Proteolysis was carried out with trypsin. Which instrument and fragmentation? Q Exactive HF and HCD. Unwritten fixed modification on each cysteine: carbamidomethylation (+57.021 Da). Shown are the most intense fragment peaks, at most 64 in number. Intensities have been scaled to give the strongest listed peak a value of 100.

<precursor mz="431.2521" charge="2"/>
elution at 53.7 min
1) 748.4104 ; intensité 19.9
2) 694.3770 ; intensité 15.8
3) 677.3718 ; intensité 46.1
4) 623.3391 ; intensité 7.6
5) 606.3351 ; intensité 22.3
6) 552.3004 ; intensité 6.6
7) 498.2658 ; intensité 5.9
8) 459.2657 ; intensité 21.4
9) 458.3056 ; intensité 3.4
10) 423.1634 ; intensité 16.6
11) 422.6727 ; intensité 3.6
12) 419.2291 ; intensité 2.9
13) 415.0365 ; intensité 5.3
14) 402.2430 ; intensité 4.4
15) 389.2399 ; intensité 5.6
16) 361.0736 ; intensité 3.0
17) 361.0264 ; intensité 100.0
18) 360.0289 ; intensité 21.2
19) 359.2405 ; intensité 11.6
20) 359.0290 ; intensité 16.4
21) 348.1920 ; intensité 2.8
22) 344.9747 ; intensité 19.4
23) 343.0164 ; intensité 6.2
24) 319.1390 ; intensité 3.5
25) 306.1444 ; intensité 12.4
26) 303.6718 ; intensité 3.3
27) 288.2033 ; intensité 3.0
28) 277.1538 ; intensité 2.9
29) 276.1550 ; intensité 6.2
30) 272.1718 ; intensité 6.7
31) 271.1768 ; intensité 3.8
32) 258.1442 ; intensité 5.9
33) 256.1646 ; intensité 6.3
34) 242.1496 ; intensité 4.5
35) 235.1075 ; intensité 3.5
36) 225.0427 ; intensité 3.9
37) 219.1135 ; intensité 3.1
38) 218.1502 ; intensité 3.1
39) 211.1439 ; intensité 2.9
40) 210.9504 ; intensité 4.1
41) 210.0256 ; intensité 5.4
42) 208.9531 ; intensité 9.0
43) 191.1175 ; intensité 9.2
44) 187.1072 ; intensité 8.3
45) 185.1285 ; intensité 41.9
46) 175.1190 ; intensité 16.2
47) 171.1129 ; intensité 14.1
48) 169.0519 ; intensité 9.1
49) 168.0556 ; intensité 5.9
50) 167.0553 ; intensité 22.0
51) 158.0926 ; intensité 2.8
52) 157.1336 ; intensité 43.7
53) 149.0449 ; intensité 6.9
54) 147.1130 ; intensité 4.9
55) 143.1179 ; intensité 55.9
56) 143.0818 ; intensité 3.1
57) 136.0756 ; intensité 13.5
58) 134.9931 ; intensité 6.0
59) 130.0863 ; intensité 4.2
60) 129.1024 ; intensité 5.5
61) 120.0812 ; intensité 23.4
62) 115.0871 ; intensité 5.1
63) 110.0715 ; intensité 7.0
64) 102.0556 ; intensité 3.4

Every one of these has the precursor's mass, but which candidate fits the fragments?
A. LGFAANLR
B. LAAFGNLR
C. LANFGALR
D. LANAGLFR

Candidate B, LAAFGNLR.

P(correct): 99%
Fragment assignments:
ion	m/z
imm(F)	120.0812
a2	157.1336
y1-NH3	158.0926
y1	175.1190
b2	185.1285
b3	256.1646
y2-NH3	271.1768
y2	288.2033
y5++	303.6718
FGN internal	319.1390
y3	402.2430
y4	459.2657
y5	606.3351
y6	677.3718
y7	748.4104